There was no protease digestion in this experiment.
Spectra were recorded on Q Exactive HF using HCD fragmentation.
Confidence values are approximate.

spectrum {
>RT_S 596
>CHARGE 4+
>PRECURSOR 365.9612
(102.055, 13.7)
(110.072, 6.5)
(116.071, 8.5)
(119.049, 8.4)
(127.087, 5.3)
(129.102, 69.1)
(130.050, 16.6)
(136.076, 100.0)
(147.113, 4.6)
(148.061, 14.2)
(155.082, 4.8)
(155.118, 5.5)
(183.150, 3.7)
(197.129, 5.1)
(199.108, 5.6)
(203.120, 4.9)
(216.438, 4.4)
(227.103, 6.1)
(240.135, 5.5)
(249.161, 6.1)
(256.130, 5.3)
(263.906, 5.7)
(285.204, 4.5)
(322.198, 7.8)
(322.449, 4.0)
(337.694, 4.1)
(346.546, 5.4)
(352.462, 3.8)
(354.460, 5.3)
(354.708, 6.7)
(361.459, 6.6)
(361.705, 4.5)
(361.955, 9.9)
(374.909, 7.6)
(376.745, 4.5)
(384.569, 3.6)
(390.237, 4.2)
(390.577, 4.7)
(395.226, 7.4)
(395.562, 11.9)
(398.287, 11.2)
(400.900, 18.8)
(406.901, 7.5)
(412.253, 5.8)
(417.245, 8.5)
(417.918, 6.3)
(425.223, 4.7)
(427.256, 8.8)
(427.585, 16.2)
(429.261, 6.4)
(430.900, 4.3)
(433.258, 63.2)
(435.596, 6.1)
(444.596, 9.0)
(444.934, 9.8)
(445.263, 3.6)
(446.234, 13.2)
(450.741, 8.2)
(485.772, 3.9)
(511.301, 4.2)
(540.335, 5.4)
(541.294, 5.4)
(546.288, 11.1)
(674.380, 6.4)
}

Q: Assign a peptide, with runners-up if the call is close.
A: YLRKPEKERIE
Confidence: high

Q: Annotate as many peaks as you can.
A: y1 at 148.061, y3 at 417.245, y4 at 546.288, y5 at 674.380, y5++ at 337.694, y7++ at 450.741, y9+++ at 395.562, b3 at 433.258, b9+++ at 400.900, y1-H2O at 130.050, a2 at 249.161, parent-H2O++++ at 361.459, parent-NH3++++ at 361.705, internal-PE-CO at 199.108, internal-PE at 227.103, internal-RK at 285.204, internal-LRK at 398.287, internal-RKPE at 511.301, imm. E at 102.055, imm. Y at 136.076

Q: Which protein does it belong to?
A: Fast skeletal muscle myosin heavy chain isoform 2 (G0YU49), residues 16 to 26 (not unique: other genes encoding it, 3).